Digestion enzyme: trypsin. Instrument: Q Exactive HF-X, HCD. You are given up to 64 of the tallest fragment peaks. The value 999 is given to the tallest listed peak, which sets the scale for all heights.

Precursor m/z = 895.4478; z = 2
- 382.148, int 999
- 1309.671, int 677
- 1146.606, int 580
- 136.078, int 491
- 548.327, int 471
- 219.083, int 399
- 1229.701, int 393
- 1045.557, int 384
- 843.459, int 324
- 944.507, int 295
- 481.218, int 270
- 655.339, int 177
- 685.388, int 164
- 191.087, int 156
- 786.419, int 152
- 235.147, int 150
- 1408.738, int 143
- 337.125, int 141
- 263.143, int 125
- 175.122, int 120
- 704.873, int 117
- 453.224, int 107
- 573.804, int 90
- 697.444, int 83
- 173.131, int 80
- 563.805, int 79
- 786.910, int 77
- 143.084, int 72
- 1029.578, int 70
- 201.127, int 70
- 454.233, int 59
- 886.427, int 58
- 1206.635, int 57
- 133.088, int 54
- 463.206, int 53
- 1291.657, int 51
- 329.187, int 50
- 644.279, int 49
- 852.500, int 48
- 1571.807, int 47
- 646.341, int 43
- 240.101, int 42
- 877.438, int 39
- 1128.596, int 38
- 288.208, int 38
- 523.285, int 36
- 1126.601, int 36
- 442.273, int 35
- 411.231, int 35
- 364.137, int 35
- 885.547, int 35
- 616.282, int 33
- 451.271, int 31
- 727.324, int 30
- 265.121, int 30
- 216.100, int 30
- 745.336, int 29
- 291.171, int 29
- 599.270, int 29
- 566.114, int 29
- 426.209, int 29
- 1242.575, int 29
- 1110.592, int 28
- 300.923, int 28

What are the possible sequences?
SMYVYTTTGTHPYLR
Est. probability: 0.99

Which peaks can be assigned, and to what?
175.122 y_1 | 288.208 y_2 | 451.271 y_3 | 548.327 y_4 | 685.388 y_5 | 843.459 y_7 | 944.507 y_8 | 1045.557 y_9 | 523.285 y_9²⁺ | 1146.606 y_10 | 573.804 y_10²⁺ | 1309.671 y_11 | 655.339 y_11²⁺ | 1408.738 y_12 | 704.873 y_12²⁺ | 1571.807 y_13 | 219.083 b_2 | 382.148 b_3 | 481.218 b_4 | 644.279 b_5 | 745.336 b_6 | 1128.596 y_10-H2O | 1291.657 y_11-H2O | 364.137 b_3-H2O | 463.206 b_4-H2O | 727.324 b_6-H2O | 191.087 a_2 | 453.224 a_4 | 235.147 internal YV-CO | 263.143 internal YV | 265.121 internal YT | 426.209 internal YVY | 136.078 imm(Y)

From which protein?
Antibiotic biosynthesis monooxygenase (CKN69_08205, A0A2R7ZZA3, Carnobacterium divergens), residues 2 to 16; the same sequence is also encoded elsewhere (other genes: 1).

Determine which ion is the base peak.
m/z 382.148 is due to b_3, that is, the first 3 residues (SMY), charge 1+.

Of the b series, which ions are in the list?
b2, b3, b4, b5 and b6.

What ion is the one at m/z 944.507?
m/z 944.507 is assigned as y_8, that is, the last 8 residues (TGTHPYLR), charge 1+.